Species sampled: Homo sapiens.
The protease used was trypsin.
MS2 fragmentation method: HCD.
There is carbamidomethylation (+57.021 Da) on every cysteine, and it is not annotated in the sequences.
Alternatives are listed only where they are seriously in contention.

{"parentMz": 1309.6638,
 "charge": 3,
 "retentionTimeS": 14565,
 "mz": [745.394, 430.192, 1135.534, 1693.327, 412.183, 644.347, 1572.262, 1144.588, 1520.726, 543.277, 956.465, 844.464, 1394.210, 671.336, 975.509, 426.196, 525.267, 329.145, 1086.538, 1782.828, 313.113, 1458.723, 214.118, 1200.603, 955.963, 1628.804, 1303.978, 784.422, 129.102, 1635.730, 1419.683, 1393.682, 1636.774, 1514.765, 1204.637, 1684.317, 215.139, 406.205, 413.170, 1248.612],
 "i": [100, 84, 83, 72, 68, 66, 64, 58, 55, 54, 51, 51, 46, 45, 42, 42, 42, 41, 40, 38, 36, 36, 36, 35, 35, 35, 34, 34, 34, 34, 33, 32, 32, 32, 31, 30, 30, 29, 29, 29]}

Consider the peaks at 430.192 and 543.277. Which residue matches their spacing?
The gap amounts to 113.085; the matching residue is leucine or isoleucine (L/I) at residue mass 113.084.

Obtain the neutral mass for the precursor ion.
By the relation M = (m/z − 1.00728) × 3, M is 3925.970 Da.

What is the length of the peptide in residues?
The peptide has 36 residues.

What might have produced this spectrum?
VNDTIQIDLETGKITDFIKFDTGNLCMVTGGANLGR
Conf.: very strong

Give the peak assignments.
b2 at 214.118, int TI at 215.139, b3 at 329.145, b4-H2O at 412.183, b4-NH3 at 413.170, b4 at 430.192, b5-H2O at 525.267, b5 at 543.277, y7 at 644.347, b6 at 671.336, y8 at 745.394, b7 at 784.422, y9 at 844.464, y18++ at 955.963, y18++ iso1 at 956.465, y10 at 975.509, y11 at 1135.534, y12 at 1248.612, precursor-NH3+++ at 1303.978, y26++ at 1393.682, y14 at 1419.683, y28++ at 1514.765, y15 at 1520.726, y29++ at 1572.262, y30++ at 1628.804, y31-NH3++ at 1684.317, y17 at 1782.828